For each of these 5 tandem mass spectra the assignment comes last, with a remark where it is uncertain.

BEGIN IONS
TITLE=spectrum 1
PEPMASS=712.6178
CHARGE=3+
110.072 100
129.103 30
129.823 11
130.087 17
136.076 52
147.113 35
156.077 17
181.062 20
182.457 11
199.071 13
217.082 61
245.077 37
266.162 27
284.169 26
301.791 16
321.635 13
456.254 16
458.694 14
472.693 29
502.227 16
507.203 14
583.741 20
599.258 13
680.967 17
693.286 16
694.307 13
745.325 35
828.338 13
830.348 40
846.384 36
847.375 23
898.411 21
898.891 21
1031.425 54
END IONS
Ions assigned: nothing assigned
Match: no peptide assigned
Neutral mass: 2134.832 Da

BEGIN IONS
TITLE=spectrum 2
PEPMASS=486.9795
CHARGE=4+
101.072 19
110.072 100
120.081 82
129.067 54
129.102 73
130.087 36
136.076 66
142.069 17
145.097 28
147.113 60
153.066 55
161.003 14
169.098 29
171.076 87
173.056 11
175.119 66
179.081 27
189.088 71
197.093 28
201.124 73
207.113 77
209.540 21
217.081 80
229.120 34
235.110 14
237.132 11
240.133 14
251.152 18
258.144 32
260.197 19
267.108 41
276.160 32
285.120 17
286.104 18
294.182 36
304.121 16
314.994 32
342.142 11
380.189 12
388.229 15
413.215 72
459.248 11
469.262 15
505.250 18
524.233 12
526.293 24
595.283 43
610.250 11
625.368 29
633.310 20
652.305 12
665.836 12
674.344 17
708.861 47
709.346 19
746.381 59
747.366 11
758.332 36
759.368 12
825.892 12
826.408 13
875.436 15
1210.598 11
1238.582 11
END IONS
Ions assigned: nothing assigned
Match: not identified
Neutral mass: 1943.889 Da

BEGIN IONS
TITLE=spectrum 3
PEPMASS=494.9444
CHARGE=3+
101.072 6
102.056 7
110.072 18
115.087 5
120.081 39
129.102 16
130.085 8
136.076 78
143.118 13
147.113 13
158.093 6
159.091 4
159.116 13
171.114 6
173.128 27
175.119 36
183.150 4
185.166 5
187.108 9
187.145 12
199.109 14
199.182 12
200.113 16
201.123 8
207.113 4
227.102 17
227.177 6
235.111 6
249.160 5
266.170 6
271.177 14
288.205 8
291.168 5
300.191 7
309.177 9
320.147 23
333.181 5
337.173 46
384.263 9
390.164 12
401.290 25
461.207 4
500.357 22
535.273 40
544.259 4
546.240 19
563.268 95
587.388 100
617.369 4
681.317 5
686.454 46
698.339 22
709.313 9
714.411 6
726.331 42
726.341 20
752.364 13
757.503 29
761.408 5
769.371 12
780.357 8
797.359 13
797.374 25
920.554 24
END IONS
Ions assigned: nothing assigned
Match: not identified
Neutral mass: 1481.811 Da

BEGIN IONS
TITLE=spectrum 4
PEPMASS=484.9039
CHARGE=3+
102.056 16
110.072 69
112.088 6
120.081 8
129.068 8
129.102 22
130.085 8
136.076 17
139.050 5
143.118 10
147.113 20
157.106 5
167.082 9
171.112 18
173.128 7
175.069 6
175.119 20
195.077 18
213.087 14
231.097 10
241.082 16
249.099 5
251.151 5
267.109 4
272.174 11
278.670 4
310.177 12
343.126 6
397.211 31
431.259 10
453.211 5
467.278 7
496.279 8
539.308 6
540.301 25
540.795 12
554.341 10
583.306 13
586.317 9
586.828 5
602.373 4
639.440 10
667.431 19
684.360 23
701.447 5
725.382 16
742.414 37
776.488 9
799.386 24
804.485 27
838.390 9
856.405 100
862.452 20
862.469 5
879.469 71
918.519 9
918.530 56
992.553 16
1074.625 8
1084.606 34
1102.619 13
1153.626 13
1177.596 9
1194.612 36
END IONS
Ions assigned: nothing assigned
Match: unknown
Neutral mass: 1451.690 Da

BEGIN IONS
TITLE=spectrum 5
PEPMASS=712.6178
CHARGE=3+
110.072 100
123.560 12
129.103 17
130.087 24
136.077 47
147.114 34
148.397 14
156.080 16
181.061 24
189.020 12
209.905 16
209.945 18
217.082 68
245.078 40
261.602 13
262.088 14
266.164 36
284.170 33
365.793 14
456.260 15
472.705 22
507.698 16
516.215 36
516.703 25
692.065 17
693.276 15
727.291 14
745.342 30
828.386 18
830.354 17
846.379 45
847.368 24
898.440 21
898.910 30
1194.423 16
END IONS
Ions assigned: nothing assigned
Match: no reliable match
Neutral mass: 2134.832 Da

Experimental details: The material is from Rattus norvegicus. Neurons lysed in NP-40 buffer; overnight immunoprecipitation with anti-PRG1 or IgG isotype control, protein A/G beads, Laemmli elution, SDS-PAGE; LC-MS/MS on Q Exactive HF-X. Digestion was done with trypsin. Note that the instrument was Q Exactive HF-X. Charge deconvolution was applied to those fragments whose charge was readable.